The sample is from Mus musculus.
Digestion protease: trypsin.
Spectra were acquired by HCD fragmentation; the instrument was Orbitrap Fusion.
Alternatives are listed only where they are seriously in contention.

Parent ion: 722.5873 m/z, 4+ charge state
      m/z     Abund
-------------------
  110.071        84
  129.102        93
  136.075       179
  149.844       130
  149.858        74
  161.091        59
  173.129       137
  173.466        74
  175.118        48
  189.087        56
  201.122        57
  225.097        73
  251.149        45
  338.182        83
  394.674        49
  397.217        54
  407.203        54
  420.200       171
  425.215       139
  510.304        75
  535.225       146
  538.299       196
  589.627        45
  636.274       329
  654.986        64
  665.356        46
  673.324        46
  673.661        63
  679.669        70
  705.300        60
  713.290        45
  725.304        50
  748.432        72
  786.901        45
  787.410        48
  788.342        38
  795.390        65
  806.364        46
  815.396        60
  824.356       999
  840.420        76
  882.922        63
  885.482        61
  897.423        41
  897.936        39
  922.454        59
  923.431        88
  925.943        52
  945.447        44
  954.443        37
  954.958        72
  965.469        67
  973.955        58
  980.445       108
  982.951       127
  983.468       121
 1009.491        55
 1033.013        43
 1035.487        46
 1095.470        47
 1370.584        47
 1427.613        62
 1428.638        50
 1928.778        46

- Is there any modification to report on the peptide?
  Yes, the peptide is modified: a diglycine remnant of ubiquitin on K11.

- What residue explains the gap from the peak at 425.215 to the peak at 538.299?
  The observed gap, 113.084, agrees with the residue mass of leucine or isoleucine (L/I), 113.084.

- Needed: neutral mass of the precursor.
  2886.320 Da; that is (m/z − 1.00728) times 4.

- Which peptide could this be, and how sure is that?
  SLSHLPLHSNK(+114.04)EDGYDGVTSTDNMR 0.99

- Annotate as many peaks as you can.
  y1+ at 175.118 | y3+ at 420.200 | y4+ at 535.225 | y5+ at 636.274 | y7+ at 824.356 | y8+ at 923.431 | y9+ at 980.445 | y10+ at 1095.470 | b2+ at 201.122 | b4+ at 425.215 | b5+ at 538.299 | b7+ at 748.432 | b8+ at 885.482 | b13++ at 786.901 | b14++ at 815.396 | b16++ at 954.443 | b17++ at 982.951 | y6-H2O+ at 705.300 | b4-H2O+ at 407.203 | b16-H2O++ at 945.447 | b17-H2O++ at 973.955 | a2+ at 173.129 | a4+ at 397.217 | a5+ at 510.304 | internal-TS-CO at 161.091 | internal-TS at 189.087 | internal-SH at 225.097 | internal-HL at 251.149 | internal-LSH at 338.182 | imm(H) at 110.071 | imm(Y) at 136.075 | b13++ isotope at 787.410

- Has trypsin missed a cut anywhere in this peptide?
  None present.